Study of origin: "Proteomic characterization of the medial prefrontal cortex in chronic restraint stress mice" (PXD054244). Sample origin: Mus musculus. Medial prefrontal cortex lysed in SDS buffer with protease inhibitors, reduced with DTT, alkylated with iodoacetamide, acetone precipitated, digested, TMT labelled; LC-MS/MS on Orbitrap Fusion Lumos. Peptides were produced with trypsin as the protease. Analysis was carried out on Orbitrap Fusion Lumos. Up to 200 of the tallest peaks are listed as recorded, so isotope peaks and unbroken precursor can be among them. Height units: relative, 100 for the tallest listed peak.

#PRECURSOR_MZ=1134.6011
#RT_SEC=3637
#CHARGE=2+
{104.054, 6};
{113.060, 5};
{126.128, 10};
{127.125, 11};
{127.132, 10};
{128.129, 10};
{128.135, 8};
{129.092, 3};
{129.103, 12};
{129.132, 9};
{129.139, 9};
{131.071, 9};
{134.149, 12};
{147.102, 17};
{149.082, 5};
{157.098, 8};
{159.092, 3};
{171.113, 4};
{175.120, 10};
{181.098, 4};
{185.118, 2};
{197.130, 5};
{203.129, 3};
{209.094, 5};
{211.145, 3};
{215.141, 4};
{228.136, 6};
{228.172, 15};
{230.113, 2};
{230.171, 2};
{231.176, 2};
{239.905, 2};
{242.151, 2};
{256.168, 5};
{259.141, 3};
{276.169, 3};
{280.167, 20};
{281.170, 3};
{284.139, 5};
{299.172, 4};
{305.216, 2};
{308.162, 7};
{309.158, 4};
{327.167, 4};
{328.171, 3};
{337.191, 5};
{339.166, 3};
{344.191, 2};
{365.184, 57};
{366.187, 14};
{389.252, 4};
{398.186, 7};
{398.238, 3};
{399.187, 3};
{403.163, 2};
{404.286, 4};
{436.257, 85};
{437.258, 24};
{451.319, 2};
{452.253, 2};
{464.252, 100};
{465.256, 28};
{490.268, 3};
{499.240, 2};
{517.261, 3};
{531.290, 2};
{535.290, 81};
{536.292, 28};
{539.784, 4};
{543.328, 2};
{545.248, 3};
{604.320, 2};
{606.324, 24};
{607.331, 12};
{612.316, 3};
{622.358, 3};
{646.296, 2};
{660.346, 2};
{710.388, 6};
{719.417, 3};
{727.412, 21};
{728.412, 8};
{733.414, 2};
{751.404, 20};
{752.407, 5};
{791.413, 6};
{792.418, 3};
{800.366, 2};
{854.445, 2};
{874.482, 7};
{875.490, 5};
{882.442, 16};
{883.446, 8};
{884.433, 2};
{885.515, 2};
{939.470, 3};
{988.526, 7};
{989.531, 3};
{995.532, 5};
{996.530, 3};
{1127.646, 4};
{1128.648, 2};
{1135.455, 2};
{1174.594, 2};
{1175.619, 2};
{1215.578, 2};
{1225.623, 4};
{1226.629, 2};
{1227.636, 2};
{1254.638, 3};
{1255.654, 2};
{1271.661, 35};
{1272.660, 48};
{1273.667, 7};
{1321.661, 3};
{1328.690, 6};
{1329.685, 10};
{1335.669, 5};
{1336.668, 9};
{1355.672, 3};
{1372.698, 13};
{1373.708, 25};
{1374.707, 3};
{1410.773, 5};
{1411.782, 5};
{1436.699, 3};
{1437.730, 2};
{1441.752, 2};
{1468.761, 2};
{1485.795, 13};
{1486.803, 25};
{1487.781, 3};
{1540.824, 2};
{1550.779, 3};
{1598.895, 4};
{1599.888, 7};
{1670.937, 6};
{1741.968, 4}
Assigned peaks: none made
Match: unassigned